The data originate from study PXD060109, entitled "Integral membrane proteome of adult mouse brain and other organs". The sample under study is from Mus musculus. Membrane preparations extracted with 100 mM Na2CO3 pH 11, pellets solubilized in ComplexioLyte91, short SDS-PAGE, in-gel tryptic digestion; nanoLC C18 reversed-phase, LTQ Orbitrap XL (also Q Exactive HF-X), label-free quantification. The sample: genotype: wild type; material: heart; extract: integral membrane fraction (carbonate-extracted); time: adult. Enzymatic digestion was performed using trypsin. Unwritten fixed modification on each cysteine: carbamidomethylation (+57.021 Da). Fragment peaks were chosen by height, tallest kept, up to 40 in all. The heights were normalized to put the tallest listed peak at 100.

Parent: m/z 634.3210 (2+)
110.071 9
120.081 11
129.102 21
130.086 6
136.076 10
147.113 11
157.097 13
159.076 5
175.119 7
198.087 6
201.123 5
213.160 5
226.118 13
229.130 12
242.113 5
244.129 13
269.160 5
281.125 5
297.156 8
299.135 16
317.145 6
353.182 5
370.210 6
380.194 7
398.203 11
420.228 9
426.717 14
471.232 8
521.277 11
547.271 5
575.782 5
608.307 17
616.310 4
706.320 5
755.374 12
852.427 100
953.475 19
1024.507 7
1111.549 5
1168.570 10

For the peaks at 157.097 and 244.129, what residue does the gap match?
They sit 87.032 apart, and that matches serine (S) (residue mass 87.032).

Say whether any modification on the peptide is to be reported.
No modification to report.

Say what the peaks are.
ion	m/z
immonium F	120.081
a2	129.102
y1-NH3	130.086
y1	147.113
b2	157.097
SA internal	159.076
b3-H2O	226.118
b3	244.129
b4-H2O	297.156
GSAT internal	317.145
b5-H2O	398.203
y3	420.228
y7++	426.717
y4	521.277
y10-H2O++	547.271
y11-H2O++	575.782
y5	608.307
PFSTCL internal	706.320
y6	755.374
y7	852.427
y8	953.475
y9	1024.507
y10	1111.549
y11	1168.570

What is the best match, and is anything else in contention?
VGSATPFSTCLK
Confidence: 99%

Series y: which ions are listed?
y1, y3, y4, y5, y6, y7, y8, y9, y10 and y11.